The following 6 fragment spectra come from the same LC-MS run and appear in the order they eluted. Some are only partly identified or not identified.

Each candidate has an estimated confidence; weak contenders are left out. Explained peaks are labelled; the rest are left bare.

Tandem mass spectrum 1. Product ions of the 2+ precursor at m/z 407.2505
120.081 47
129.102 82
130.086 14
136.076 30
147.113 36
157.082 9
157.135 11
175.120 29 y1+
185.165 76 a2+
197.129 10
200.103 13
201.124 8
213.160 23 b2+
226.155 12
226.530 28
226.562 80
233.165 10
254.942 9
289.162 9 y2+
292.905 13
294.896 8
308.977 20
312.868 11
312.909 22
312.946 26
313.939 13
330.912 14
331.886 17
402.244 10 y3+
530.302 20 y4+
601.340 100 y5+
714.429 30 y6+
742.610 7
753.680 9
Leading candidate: VLAQLNR
Estimated confidence: 0.98
PTMs: none; Error: -0.5 ppm

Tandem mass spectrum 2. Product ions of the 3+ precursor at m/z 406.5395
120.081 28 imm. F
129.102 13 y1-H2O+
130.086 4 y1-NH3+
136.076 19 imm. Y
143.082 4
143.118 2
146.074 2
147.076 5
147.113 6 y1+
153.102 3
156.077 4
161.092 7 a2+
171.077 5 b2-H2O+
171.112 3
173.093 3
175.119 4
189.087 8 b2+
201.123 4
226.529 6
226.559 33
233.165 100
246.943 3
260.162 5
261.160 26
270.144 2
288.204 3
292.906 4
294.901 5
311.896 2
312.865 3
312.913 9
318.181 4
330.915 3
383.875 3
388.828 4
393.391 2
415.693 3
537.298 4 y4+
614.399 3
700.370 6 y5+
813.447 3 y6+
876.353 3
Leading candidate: STTDLYDFKK
Estimated confidence: 0.85
PTMs: none; Error: -0.7 ppm; Protein match: peptidylprolyl isomerase (FOMPIDRAFT_1045363, S8EJK1); Residues: 273-282

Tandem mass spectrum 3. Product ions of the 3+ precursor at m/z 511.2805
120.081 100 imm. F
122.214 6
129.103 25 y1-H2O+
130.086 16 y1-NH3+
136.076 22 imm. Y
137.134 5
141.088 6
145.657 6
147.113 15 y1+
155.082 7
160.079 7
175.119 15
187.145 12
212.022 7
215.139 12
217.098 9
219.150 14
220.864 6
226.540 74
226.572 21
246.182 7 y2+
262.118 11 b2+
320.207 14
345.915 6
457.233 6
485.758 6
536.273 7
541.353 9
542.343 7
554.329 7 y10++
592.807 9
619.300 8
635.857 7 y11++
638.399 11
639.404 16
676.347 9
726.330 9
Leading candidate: FNYPSRPDVPIVK
Estimated confidence: 0.80

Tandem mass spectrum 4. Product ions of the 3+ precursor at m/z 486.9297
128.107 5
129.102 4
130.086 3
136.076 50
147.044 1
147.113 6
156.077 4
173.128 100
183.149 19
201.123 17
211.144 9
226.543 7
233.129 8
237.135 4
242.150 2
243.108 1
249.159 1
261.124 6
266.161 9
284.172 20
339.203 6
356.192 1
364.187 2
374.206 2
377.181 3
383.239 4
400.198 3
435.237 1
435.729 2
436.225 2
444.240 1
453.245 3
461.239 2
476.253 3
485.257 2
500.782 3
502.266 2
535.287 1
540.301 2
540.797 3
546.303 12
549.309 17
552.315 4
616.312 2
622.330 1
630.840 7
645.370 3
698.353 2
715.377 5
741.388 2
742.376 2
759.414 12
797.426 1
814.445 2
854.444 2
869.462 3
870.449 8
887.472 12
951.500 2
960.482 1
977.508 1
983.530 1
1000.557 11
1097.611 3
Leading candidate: none found

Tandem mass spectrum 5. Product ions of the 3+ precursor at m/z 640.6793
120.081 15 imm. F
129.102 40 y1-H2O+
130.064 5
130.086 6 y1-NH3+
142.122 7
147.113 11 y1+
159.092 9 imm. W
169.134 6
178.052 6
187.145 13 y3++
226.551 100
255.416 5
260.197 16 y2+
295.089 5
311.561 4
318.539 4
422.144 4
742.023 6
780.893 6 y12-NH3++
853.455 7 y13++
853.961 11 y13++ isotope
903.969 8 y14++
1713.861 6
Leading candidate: LTKEQKDQFDQWILK
Estimated confidence: 0.90
PTMs: none; Error: +0.4 ppm; Protein match: Uncharacterized protein (FOMPIDRAFT_161733, S8FP49); Residues: 337-351

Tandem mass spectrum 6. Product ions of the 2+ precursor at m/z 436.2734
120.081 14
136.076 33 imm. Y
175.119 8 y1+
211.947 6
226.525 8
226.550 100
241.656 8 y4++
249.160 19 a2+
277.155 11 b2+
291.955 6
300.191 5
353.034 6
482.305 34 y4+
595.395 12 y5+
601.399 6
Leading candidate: YLIPPLR
Estimated confidence: 0.60

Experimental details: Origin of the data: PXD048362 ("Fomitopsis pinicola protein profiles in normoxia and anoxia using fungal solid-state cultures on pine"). The sample analysed here came from Fomitopsis pinicola. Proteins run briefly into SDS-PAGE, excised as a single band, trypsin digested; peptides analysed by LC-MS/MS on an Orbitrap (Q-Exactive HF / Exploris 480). The proteins had been digested by trypsin. Measurements were performed with Orbitrap Exploris 480 as the instrument.